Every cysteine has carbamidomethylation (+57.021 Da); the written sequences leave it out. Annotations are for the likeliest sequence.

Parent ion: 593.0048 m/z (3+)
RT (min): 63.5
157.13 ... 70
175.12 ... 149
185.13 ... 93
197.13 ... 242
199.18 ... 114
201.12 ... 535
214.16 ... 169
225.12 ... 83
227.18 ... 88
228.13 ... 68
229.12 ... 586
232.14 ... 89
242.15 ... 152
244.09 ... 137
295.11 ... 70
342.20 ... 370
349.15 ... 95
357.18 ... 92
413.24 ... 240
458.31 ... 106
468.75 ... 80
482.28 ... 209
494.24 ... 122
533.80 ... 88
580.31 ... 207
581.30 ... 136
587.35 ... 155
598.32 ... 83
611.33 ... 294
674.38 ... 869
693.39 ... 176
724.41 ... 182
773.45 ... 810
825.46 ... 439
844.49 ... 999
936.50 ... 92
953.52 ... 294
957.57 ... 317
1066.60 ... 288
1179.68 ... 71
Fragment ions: y1 = 175.12, y4 = 482.28, y5 = 611.33, y6 = 724.41, y7 = 825.46, y8 = 953.52, y9 = 1066.60, y9^2 = 533.80, y10 = 1179.68, b2 = 242.15, b5 = 598.32, y8-NH3 = 936.50, y8-NH3^2 = 468.75, b2-NH3 = 225.12, b5-H2O = 580.31, b6-H2O = 693.39, a2 = 214.16, int(IEN) = 357.18
Suggested sequence: QIENIILQTLEGHLR [99%]
PTMs: none; Error: +1.8 ppm; Backbone bonds with an ion: 9 of 14; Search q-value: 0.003; Measured neutral mass: 1775.993 Da; Specificity: one end was not made by the enzyme

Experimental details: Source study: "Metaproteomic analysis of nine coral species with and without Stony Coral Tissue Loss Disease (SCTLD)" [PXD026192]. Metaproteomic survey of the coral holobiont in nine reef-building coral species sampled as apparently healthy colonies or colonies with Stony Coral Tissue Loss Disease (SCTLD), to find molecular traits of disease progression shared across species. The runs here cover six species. Sample details: organism: Meandrina meandrites; material: coral nubbin (tissue with skeleton). The digesting enzyme was trypsin. MS/MS acquired on Orbitrap Fusion Lumos.